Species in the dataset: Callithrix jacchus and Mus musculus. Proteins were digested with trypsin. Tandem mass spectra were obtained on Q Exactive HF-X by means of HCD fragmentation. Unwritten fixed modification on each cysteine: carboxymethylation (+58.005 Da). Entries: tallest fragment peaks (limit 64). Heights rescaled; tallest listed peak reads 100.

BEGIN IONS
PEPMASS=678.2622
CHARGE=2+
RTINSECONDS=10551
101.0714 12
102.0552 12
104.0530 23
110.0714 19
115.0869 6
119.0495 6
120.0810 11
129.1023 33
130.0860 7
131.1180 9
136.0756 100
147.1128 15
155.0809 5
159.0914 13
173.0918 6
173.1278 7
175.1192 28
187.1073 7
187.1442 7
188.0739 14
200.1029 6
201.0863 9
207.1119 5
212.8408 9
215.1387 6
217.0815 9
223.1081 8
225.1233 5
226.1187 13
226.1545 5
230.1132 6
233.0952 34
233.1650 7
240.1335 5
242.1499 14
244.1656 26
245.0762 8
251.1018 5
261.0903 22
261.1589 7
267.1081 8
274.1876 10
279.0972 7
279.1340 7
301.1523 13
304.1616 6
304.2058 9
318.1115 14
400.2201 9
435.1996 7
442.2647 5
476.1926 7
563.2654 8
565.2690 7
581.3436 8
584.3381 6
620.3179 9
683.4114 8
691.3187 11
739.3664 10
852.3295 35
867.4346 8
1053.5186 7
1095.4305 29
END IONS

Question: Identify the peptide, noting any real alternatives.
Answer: MEGWCQQMER
Match probability: 0.99

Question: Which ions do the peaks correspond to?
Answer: [(852.33, "y_6"), (233.10, "a_2"), (1095.43, "y_8"), (175.12, "y_1"), (104.05, "immonium M"), (261.09, "b_2"), (318.11, "b_3"), (159.09, "immonium W"), (101.07, "immonium Q"), (102.06, "immonium E"), (691.32, "y_5"), (563.27, "y_4"), (435.20, "y_3"), (304.16, "y_2")]

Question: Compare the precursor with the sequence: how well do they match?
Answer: With a calculated m/z of 678.2625, the error comes to -0.4 ppm.

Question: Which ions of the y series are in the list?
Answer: y1, y2, y3, y4, y5, y6 and y8.